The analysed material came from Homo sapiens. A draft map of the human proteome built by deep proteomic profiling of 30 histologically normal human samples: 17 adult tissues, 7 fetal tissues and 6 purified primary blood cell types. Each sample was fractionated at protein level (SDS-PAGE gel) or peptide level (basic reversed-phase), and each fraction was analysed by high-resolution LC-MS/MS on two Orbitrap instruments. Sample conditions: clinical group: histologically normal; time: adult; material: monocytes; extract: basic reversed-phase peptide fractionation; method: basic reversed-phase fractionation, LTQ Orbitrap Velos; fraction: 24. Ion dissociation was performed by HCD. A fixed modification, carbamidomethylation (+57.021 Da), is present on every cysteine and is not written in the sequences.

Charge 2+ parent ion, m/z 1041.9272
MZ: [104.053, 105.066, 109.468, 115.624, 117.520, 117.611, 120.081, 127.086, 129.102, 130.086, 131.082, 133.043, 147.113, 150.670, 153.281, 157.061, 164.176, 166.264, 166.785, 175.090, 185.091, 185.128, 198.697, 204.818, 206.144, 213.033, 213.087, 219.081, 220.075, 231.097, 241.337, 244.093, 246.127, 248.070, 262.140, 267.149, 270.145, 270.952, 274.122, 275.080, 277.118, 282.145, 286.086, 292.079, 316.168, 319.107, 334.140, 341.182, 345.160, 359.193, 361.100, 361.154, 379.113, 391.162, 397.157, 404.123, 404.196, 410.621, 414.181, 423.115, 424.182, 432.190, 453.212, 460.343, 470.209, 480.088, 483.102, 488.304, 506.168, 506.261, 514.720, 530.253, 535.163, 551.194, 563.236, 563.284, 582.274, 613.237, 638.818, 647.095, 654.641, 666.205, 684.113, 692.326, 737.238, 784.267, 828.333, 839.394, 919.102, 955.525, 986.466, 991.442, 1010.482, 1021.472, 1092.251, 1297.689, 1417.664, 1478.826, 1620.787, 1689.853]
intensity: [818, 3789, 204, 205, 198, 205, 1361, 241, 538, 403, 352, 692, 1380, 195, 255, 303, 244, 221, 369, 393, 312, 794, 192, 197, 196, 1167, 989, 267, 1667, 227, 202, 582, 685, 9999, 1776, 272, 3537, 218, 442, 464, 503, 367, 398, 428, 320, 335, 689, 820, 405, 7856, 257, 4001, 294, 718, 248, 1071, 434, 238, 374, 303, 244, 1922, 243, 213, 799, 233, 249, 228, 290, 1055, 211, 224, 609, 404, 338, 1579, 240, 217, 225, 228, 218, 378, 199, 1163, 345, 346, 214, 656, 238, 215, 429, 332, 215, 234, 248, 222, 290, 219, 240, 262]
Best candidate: SCIAMMCNEFFEGFPDK
ID confidence: 0.99
Modified residues: only the fixed ones | Chemical formula: C90H131N21O28S4 | Calculated mass: 2081.8355 Da | Error: +2.1 ppm | Explained intensity: 67% | Species: Homo sapiens | Measured neutral mass: 2081.840 Da
Fragment annotation: y1+ at 147.113 | y2+ at 262.140 | y3+ at 359.193 | y4+ at 506.261 | y5+ at 563.284 | y6+ at 692.326 | y7+ at 839.394 | y8+ at 986.466 | b2+ at 248.070 | b3+ at 361.154 | b4+ at 432.190 | b5+ at 563.236 | y1-H2O+ at 129.102 | y1-NH3+ at 130.086 | y3-H2O+ at 341.182 | b4-H2O+ at 414.181 | a2+ at 220.075 | a4+ at 404.196 | internal PD-CO at 185.091 | internal IA at 185.128 | internal PD at 213.087 | internal NE at 244.093 | internal CI-CO at 246.127 | internal CI at 274.122 | internal CN at 275.080 | internal EF at 277.118 | internal MC at 292.079 | internal IAM at 316.168 | internal FEG at 334.140 | internal CIA at 345.160 | internal NEF at 391.162 | internal CNE at 404.123 | internal MCNE at 535.163 | internal CNEF at 551.194 | M immonium at 104.053 | F immonium at 120.081 | C(cam) immonium at 133.043